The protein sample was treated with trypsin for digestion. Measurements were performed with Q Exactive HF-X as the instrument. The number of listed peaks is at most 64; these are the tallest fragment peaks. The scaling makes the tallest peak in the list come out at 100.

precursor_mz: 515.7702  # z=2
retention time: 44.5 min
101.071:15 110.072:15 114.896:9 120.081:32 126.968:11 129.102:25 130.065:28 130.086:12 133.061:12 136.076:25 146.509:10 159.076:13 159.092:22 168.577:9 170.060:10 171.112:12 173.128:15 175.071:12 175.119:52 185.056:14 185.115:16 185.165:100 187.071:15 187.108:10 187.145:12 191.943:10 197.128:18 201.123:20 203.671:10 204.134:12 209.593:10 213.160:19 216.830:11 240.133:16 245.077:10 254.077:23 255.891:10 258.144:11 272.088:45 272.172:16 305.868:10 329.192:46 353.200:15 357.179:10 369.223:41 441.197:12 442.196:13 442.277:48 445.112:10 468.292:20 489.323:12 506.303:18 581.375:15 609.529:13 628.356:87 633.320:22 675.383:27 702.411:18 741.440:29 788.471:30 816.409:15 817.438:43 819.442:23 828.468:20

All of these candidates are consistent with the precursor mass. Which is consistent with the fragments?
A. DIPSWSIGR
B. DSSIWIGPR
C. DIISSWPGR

Option B. Matched b and y fragment ions: 1 for A, 7 for B and 3 for C.

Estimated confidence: 0.99
Ion assignments: y5 at 628.356, y1 at 175.119, y4 at 442.277, y3 at 329.192, b3-H2O at 272.088, y6 at 741.440, imm W at 159.092, y7 at 828.468, y2 at 272.172, b2-H2O at 185.056, a2 at 175.071